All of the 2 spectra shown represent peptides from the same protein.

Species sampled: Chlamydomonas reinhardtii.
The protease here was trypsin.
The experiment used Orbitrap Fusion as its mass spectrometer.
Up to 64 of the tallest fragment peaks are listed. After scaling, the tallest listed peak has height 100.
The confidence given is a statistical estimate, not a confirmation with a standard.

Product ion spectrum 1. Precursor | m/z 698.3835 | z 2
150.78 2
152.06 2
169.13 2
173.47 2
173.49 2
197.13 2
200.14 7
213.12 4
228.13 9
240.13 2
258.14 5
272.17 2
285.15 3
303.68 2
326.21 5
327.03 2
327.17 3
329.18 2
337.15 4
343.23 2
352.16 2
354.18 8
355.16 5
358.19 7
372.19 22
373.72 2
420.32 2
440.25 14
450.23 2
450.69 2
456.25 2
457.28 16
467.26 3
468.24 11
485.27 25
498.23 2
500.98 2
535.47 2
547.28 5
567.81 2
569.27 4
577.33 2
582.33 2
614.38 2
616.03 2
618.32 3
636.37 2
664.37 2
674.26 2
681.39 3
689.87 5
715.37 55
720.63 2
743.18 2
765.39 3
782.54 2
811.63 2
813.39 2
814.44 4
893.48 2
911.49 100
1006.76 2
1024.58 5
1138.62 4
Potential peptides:
1. SGINLPVPAGGSQAK | near certain
Ions assigned:
y10: 911.49
y8: 715.37
b5: 485.27
b4: 372.19
a5: 457.28
b5-NH3: 468.24
internal IN: 228.13
b4-H2O: 354.18
y8++: 358.19
y2-H2O: 200.14
y11: 1024.58
b3: 258.14
y6: 547.28
precursor-NH3++: 689.87
b4-NH3: 355.16
y12: 1138.62
y9: 814.44
y7: 618.32
internal GIN: 285.15
b5-H2O: 467.26
b7: 681.39
b6: 582.33
internal PAGGSQ: 498.23
internal PV-CO: 169.13
b3-H2O: 240.13
y10++: 456.25
b7-NH3: 664.37
y10-H2O: 893.48
internal PV: 197.13
y3-NH3: 329.18

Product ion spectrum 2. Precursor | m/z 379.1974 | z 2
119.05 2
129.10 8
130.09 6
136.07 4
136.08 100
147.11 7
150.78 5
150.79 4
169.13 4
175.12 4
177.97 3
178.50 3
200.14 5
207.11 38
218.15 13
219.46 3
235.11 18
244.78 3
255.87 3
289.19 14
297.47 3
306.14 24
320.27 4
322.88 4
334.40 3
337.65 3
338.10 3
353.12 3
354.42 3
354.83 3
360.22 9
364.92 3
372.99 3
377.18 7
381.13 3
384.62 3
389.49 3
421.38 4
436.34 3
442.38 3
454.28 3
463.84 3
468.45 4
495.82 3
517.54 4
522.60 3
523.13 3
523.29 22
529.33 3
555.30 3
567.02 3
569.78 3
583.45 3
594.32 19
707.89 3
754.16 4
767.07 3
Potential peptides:
1. YAYAAAK | near certain
Ions assigned:
Y immonium: 136.08
a2: 207.11
internal AYA: 306.14
y5: 523.29
y6: 594.32
b2: 235.11
y3: 289.19
y2: 218.15
y4: 360.22
y1-H2O: 129.10
y1: 147.11
internal AYAA: 377.18
y1-NH3: 130.09
y2-H2O: 200.14

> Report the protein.
Uncharacterized protein (CHLRE_02g102050v5, A0A2K3E2D1).

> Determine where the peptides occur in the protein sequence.
SGINLPVPAGGSQAK (810-824), YAYAAAK (873-879).

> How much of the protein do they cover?
22 of the 883 residues, or 2%.